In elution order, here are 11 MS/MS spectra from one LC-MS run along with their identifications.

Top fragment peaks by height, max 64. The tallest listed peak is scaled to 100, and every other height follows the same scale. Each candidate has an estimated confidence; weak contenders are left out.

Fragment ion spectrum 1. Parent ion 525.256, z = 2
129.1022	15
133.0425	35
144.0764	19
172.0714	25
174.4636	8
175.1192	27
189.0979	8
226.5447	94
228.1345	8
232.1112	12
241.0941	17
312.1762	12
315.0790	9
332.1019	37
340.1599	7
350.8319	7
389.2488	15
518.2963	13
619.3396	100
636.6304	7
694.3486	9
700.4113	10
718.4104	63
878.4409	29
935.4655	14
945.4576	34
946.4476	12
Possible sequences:
#1 NGC(cam)VTETLR - 0.99
Molecular formula: C41H72N14O16S | Calculated mass: 1048.4971 Da | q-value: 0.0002 | Residues the ladder does not order: T7-L8
Identified fragments: 619.3396: y5, 718.4104: y6, 332.1019: b3, 133.0425: immonium C(cam), 878.4409: y7, 175.1192: y1, 172.0714: b2, 144.0764: a2, 389.2488: y3, 935.4655: y8, 518.2963: y4, 315.0790: b3-NH3

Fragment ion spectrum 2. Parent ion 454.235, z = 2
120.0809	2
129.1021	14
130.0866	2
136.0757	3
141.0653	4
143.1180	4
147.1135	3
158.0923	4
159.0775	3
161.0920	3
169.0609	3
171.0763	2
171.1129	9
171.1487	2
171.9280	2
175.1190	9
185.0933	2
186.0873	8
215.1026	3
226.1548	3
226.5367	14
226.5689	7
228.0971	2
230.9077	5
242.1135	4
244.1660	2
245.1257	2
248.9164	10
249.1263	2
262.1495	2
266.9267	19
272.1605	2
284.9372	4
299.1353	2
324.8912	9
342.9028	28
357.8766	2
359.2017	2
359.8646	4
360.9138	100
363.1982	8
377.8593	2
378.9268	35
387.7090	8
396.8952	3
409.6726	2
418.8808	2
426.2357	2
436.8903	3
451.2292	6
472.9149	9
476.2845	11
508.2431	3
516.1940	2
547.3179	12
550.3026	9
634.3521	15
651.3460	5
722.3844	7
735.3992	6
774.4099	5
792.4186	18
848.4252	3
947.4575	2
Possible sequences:
#1 ANATVFER - 0.90
Molecular formula: C39H62N12O13 | Calculated mass: 906.4559 Da | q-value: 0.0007 | Residues the ladder does not order: A1-N2, F6-E7
Identified fragments: 550.3026: y4, 175.1190: y1, 186.0873: b2, 722.3844: y6, 451.2292: y3, 651.3460: y5, 158.0923: a2, 169.0609: b2-NH3, 120.0809: immonium F
Probable second peptide in the scan: LGTSALTSR (2+), giving 171.1129: b2, 262.1495: y2, 272.1605: b3, 363.1982: y3, 476.2845: y4, 547.3179: y5, 634.3521: y6, 735.3992: y7, 792.4186: y8

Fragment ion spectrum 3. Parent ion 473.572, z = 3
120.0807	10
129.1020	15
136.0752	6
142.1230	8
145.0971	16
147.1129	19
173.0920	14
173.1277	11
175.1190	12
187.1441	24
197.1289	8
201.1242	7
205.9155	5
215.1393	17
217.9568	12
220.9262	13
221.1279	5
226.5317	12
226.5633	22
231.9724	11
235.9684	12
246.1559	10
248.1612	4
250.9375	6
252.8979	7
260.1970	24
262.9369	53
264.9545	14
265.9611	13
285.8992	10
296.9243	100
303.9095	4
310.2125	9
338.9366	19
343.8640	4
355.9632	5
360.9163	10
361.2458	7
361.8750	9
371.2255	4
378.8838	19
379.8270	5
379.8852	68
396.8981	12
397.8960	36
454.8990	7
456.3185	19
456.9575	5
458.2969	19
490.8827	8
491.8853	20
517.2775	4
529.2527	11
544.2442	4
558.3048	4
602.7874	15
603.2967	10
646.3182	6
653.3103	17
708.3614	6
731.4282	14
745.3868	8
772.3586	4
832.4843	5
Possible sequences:
#1 ITFPREENGEAR - 0.90
Molecular formula: C60H95N19O21 | Calculated mass: 1417.6950 Da | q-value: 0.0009 | Residues the ladder does not order: P4-E10
Identified fragments: 187.1441: a2, 653.3103: y11(2+), 215.1393: b2, 602.7874: y10(2+), 175.1190: y1, 529.2527: y9(2+), 120.0807: immonium F, 246.1559: y2, 197.1289: b2-H2O

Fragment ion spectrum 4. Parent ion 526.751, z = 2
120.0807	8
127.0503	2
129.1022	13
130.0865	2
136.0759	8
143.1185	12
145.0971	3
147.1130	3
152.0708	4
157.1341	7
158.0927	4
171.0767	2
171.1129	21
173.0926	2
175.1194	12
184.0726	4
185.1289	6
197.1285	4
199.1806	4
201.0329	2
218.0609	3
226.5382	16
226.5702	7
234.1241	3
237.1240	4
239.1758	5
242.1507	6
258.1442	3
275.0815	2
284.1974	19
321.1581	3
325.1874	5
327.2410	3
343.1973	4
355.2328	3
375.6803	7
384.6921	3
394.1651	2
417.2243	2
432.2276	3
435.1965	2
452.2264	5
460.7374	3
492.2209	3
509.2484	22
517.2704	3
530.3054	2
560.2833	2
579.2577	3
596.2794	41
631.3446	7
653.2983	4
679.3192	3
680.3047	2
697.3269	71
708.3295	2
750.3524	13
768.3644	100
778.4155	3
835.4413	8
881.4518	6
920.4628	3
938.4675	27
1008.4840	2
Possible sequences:
#1 GC(cam)GFTLQNR - 0.90
Molecular formula: C43H69N15O14S | Calculated mass: 1051.4869 Da | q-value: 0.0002 | Residues the ladder does not order: G1-C2, Q7-N8
Identified fragments: 175.1194: y1, 835.4413: y7, 120.0807: immonium F, 631.3446: y5, 158.0927: y1-NH3, 778.4155: y6, 218.0609: b2, 530.3054: y4, 275.0815: b3, 417.2243: y3
Probable second peptide in the scan: LGIATSGGGYR (2+), giving 171.1129: b2, 284.1974: b3, 355.2328: b4, 452.2264: y4, 509.2484: y5, 596.2794: y6, 697.3269: y7, 768.3644: y8, 881.4518: y9, 938.4675: y10

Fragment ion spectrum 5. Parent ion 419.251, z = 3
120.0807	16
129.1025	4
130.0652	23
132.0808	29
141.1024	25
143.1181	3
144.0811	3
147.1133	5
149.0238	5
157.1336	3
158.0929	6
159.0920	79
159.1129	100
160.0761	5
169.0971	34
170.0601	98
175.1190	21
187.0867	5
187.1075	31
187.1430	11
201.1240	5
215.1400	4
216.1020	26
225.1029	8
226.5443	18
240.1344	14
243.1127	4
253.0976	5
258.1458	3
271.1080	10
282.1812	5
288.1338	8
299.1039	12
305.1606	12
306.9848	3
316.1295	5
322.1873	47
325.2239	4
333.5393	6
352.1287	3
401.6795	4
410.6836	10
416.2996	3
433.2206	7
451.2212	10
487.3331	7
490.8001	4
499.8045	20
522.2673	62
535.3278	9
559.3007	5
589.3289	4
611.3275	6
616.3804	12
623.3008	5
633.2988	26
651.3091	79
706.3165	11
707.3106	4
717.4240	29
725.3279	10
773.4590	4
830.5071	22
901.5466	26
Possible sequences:
#1 SVAPALTEALRK - 0.99
Molecular formula: C55H98N16O17 | Calculated mass: 1254.7296 Da | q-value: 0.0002 | Residues the ladder does not order: S1-V2, L10-R11
Identified fragments: 159.1129: a2, 169.0971: b2-H2O, 187.1075: b2, 717.4240: y6, 901.5466: y8, 830.5071: y7, 499.8045: y9(2+), 240.1344: b3-H2O, 616.3804: y5, 535.3278: y10(2+), 487.3331: y4, 333.5393: y9(3+), 282.1812: int. PAL, 147.1133: y1, 129.1025: y1-H2O, 490.8001: y9-H2O(2+), 258.1458: b3, 416.2996: y3

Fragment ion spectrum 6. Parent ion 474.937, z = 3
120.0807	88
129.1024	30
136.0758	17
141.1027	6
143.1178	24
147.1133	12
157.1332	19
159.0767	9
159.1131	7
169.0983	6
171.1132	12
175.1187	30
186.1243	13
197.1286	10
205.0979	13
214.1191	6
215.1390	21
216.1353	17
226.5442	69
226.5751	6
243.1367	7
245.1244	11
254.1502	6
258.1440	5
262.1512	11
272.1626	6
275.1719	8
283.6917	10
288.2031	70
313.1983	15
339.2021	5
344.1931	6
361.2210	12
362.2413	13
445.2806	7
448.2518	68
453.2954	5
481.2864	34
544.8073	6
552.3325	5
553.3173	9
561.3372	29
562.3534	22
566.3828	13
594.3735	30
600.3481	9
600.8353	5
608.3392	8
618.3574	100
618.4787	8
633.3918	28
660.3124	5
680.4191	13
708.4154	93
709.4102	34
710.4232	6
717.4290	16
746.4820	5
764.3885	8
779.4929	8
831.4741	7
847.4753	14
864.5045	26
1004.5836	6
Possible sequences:
#1 FGLTGSNIASISKK - 0.99
Molecular formula: C63H107N17O20 | Calculated mass: 1421.7878 Da | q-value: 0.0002 | Residues the ladder does not order: F1-G2, G5-N7, S10-I11, S12-K13
Identified fragments: 120.0807: immonium F, 129.1024: y1-H2O, 633.3918: y6, 562.3534: y5, 205.0979: b2, 362.2413: y3, 147.1133: y1, 553.3173: y11(2+), 544.8073: y11-NH3(2+), 1004.5836: y10, 746.4820: y7
Probable second peptide in the scan: GVRPAINVGLSVSR (3+), giving 175.1187: y1, 262.1512: y2, 313.1983: b3, 361.2210: y3, 448.2518: y4, 481.2864: b5, 561.3372: y5, 594.3735: b6, 618.3574: y6, 708.4154: b7, 717.4290: y7, 831.4741: y8, 864.5045: b9

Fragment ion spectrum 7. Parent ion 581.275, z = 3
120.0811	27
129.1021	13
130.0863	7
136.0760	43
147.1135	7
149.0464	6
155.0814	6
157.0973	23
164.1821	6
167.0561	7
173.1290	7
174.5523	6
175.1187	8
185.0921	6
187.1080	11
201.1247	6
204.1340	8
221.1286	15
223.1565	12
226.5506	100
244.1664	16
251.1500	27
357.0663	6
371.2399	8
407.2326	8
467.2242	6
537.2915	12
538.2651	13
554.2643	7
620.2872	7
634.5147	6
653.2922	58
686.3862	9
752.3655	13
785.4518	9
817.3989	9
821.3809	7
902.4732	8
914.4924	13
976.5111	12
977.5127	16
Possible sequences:
#1 HITDADVSSYVM(ox)YPK - 0.99
Molecular formula: C77H116N18O26S | Calculated mass: 1740.8029 Da | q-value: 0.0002 | Residues the ladder does not order: H1-I2, T3-D4, S8-V11
Identified fragments: 653.2922: b6, 136.0760: immonium Y, 251.1500: b2, 244.1664: y2, 129.1021: y1-H2O, 538.2651: b5, 752.3655: b7, 223.1565: a2, 407.2326: y3, 554.2643: y4, 130.0863: y1-NH3, 821.3809: b8-H2O, 147.1135: y1, 467.2242: b4
Probable second peptide in the scan: TFEVSEVPVR (2+), giving 175.1187: y1, 371.2399: y3, 686.3862: y6, 785.4518: y7, 914.4924: y8

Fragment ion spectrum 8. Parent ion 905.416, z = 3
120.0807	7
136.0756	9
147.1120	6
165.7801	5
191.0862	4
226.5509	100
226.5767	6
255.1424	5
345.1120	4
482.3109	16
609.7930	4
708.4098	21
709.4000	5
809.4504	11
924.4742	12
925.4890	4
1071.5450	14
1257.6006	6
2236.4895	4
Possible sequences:
#1 SMIKEFAENYDEGEFDTPEPLPR - 0.90
Molecular formula: C120H176N28O42S | Calculated mass: 2713.2218 Da | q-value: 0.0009 | Residues the ladder does not order: S1-E12, G13-E14, P18-E19, P20-R23
Identified fragments: 708.4098: y6, 482.3109: y4, 1071.5450: y9, 924.4742: y8, 809.4504: y7, 136.0756: immonium Y, 120.0807: immonium F, 1257.6006: y11, 255.1424: y2-NH3, 191.0862: a2

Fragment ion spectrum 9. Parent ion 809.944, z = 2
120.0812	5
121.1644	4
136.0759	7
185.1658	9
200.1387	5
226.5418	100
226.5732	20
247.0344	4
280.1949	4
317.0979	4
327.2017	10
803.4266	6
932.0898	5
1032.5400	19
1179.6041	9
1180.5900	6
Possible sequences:
#1 LVNLFTQDIIDTAR - 0.90
Molecular formula: C72H119N19O23 | Calculated mass: 1617.8726 Da | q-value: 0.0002 | Residues the ladder does not order: L1-N3, T6-Q7, D8-R14
Identified fragments: 1032.5400: y9, 327.2017: b3, 1179.6041: y10, 185.1658: a2, 803.4266: y7, 120.0812: immonium F

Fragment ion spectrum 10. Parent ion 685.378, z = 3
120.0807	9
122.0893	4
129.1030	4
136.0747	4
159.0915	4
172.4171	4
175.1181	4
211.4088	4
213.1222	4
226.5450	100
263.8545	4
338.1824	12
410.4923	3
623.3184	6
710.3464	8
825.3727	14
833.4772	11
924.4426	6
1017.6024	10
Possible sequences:
#1 KLIETTFLALVDSGIDYR - 0.90
Molecular formula: C94H152N22O29 | Calculated mass: 2053.1096 Da | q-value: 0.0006 | Residues the ladder does not order: K1-F7, L8-A9, G14-D16
Identified fragments: 825.3727: y7, 338.1824: y2, 833.4772: b7, 1017.6024: b9, 120.0807: immonium F, 710.3464: y6, 623.3184: y5, 924.4426: y8, 175.1181: y1, 136.0747: immonium Y

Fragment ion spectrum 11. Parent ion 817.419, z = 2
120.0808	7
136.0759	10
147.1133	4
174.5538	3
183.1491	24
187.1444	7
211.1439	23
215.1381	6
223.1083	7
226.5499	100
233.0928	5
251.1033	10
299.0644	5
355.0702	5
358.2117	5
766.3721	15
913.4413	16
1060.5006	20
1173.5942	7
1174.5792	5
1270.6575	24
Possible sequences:
#1 YSIPLFFGSDFNVK - 0.99
Molecular formula: C80H112N16O21 | Calculated mass: 1632.8188 Da | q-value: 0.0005 | Residues the ladder does not order: Y1-S2, G8-V13
Identified fragments: 183.1491: int. IP-CO, 1270.6575: y11, 211.1439: int. IP, 1060.5006: y9, 913.4413: y8, 766.3721: y7, 136.0759: immonium Y, 251.1033: b2, 1173.5942: y10, 120.0808: immonium F, 223.1083: a2, 233.0928: b2-H2O, 358.2117: int. PLF, 147.1133: y1

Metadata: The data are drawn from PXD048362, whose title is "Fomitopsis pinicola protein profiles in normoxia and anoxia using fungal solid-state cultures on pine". Sample organism: Fomitopsis pinicola. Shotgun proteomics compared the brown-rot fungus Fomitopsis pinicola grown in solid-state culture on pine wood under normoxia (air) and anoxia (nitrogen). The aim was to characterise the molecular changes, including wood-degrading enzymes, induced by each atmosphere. Proteins were proteolysed with trypsin. The mass spectrometer was Orbitrap Exploris 480.